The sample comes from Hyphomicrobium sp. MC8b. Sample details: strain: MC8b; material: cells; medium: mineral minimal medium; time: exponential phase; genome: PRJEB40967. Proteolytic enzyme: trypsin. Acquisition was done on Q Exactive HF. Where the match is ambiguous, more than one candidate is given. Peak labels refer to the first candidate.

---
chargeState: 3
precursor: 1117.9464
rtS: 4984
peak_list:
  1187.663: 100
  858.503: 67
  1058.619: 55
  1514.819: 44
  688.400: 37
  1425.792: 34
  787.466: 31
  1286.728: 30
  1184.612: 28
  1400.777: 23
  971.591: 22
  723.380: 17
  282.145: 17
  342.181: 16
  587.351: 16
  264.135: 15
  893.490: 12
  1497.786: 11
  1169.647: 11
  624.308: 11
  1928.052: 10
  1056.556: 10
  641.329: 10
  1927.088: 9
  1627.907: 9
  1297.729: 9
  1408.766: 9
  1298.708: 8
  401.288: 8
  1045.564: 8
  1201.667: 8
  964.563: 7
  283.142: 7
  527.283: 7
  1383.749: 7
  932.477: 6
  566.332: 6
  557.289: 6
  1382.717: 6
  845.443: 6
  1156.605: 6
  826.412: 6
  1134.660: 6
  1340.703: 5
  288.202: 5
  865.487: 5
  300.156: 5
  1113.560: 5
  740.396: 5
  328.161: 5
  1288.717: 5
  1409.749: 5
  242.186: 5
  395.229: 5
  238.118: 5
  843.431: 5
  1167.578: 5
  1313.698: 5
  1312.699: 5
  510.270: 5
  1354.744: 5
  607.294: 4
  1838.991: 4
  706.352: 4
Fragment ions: 242.186 = b2; 282.145 = internal PTT-H2O; 283.142 = internal PAN; 288.202 = y2; 300.156 = internal PTT; 328.161 = internal NNV; 342.181 = internal PPF; 401.288 = y3; 510.270 = internal PPFPA; 527.283 = internal PTTIN; 566.332 = b5-NH3; 587.351 = y5; 641.329 = internal PTTINN; 688.400 = y6; 787.466 = y7; 858.503 = y8; 865.487 = b8; 964.563 = b9; 971.591 = y9; 1058.619 = y10; 1134.660 = b11; 1169.647 = y11-H2O; 1187.663 = y11; 1286.728 = y12; 1297.729 = b12; 1354.744 = b13; 1383.749 = y13-NH3; 1400.777 = y13; 1408.766 = b14-NH3; 1425.792 = b14; 1497.786 = y14-NH3; 1514.819 = y14; 1627.907 = y15
Proposed sequence: LKPPFPANVGLYGAPTTINNVESIAVTGEILR
Est. probability: 99%
Modifications: none
Elemental formula: C153H247N39O45
Error: -1.9 ppm
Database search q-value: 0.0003
Observed mass: 3350.817 Da